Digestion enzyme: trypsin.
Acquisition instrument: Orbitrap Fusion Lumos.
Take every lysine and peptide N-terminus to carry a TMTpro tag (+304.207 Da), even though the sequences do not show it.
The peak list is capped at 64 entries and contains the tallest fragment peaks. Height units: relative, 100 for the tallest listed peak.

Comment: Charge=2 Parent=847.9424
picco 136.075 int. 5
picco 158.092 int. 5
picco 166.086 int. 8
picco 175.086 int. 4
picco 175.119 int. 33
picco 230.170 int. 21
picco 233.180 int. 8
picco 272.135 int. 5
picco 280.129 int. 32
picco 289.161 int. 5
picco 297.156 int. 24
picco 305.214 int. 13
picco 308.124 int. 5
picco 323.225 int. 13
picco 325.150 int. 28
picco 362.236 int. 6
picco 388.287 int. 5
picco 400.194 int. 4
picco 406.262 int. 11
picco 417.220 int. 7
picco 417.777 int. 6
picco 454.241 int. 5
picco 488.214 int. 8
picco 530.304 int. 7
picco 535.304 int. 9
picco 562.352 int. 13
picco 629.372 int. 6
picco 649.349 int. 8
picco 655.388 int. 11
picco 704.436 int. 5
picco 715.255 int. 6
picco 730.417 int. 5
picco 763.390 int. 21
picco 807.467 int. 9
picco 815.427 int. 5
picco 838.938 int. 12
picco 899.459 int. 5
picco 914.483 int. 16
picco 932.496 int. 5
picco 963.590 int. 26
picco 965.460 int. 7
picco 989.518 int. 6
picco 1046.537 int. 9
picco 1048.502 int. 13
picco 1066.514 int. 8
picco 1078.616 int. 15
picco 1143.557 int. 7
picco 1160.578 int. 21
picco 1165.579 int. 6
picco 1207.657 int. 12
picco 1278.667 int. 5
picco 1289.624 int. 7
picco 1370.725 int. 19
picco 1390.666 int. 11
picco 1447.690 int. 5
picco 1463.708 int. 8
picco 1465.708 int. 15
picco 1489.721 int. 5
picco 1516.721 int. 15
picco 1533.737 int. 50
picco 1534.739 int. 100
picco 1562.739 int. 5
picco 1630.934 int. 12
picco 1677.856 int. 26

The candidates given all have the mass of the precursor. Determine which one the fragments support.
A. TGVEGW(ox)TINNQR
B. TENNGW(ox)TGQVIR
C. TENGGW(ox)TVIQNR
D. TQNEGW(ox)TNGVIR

C, namely TENGGW(ox)TVIQNR.

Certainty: 90%
Fragment assignments: 175.12 is y1, 289.16 is y2, 417.22 is y3, 530.30 is y4, 629.37 is y5, 730.42 is y6, 932.50 is y7, 989.52 is y8, 1046.54 is y9, 1160.58 is y10, 1289.62 is y11, 406.26 is b1, 535.30 is b2, 649.35 is b3, 763.39 is b5, 965.46 is b6, 1066.51 is b7, 1165.58 is b8, 1278.67 is b9, 158.09 is y1-NH3, 272.14 is y2-NH3, 400.19 is y3-NH3, 914.48 is y7-H2O, 1143.56 is y10-NH3, 1048.50 is b7-H2O, 838.94 is precursor-H2O++, 305.21 is whole tag